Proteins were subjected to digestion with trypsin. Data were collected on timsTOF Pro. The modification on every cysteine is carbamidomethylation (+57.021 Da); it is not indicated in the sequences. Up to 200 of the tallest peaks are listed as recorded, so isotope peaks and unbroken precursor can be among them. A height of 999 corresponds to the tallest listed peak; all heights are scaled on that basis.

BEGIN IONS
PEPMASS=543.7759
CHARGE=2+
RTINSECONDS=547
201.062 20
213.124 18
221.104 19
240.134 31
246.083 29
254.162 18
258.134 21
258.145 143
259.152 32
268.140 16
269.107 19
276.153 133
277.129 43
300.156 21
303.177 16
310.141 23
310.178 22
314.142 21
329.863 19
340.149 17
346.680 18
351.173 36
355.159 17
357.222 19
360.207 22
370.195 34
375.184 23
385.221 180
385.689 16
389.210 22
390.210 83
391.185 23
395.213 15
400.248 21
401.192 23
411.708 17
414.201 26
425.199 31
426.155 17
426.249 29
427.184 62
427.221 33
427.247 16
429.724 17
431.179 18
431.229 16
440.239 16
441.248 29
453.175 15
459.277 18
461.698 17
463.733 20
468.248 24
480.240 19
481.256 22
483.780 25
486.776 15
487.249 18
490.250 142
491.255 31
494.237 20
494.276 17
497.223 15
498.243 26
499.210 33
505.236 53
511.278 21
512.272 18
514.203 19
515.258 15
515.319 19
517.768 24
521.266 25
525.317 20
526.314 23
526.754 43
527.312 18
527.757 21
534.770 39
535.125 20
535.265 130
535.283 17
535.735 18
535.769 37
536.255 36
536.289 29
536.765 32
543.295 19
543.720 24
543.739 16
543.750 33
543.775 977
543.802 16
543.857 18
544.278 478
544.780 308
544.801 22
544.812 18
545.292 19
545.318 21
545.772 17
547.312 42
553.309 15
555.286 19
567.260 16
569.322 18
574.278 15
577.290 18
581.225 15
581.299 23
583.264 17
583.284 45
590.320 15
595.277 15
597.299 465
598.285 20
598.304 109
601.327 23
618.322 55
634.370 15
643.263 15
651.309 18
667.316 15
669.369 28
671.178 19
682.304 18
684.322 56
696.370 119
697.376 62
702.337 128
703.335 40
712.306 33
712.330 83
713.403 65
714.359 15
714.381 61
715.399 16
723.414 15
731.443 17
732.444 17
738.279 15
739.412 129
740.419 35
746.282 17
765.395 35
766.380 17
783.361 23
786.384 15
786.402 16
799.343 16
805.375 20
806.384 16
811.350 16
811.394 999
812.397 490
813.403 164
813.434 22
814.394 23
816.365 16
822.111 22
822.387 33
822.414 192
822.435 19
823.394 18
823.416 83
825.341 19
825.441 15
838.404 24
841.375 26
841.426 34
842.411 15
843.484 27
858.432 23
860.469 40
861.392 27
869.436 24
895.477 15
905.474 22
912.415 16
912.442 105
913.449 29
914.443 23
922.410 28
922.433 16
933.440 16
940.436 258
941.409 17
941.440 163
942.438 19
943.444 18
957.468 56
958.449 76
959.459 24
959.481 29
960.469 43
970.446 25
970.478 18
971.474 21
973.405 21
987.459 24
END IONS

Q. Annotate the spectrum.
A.
internal-RP: 254.162
y2-H2O+: 258.145
y2+: 276.153
a3+: 357.222
b3+: 385.221
y3+: 391.185
internal-PDVD: 427.184
y7++: 429.724
y4+: 490.250
y4+ isotope: 491.255
y8++: 494.237
parent-H2O++: 534.770
parent-NH3++: 535.265
parent-NH3++ isotope: 535.769
parent++: 543.775
parent++ isotope: 544.278
parent++ 2nd isotope: 544.780
b5+: 597.299
b5+ isotope: 598.304
y6-H2O+: 684.322
b6+: 696.370
b6+ isotope: 697.376
y6+: 702.337
y6+ isotope: 703.335
b7+: 811.394
b7+ isotope: 812.397
b7+ 2nd isotope: 813.403
y7+: 858.432
a8+: 912.442
a8+ isotope: 913.449
b8-H2O+: 922.410
b8+: 940.436
b8+ isotope: 941.440
b8+ 2nd isotope: 942.438
b8+ 3rd isotope: 943.444
y8-NH3+: 970.446
y8+: 987.459

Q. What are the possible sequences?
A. VERPDVDEK
Probability correct: 99%

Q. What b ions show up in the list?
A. b3, b5, b6, b7 and b8.

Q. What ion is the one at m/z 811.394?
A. What appears at m/z 811.394 is b7+, namely the first 7 residues (VERPDVD), charge 1+.